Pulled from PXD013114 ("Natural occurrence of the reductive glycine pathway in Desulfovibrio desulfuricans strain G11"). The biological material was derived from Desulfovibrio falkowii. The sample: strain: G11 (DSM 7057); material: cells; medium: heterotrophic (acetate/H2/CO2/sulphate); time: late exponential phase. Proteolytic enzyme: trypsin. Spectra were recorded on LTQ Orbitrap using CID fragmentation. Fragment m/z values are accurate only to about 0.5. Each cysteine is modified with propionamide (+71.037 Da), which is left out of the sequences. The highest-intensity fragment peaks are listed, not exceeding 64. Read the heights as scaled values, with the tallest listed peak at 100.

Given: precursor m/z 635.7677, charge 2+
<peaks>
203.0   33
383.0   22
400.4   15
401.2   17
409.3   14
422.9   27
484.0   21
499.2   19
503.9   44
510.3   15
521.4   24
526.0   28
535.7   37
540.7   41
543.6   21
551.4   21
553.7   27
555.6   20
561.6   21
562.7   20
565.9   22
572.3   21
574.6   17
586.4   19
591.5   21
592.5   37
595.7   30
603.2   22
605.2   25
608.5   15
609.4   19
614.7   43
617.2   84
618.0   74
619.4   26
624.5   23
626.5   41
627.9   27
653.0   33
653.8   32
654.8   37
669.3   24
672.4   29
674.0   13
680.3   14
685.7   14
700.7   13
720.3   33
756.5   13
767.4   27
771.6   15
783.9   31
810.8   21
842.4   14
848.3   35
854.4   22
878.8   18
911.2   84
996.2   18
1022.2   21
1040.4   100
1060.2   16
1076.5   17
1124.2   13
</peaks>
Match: MVEGSTDGAM[Oxidation]EK - 99%
Mass error: -0.7 ppm; Matched intensity: 25%; Taxon: Desulfovibrio falkowii; Neutral mass: 1269.521 Da; Termini: one end was not made by the enzyme
Peak identities: {"1040.4": "y10", "911.2": "y9", "626.5": "prec-H2O++", "848.3": "b9", "720.3": "b7", "203.0": "a2", "767.4": "y7", "422.9": "y3", "605.2": "b6", "854.4": "y8", "551.4": "y5"}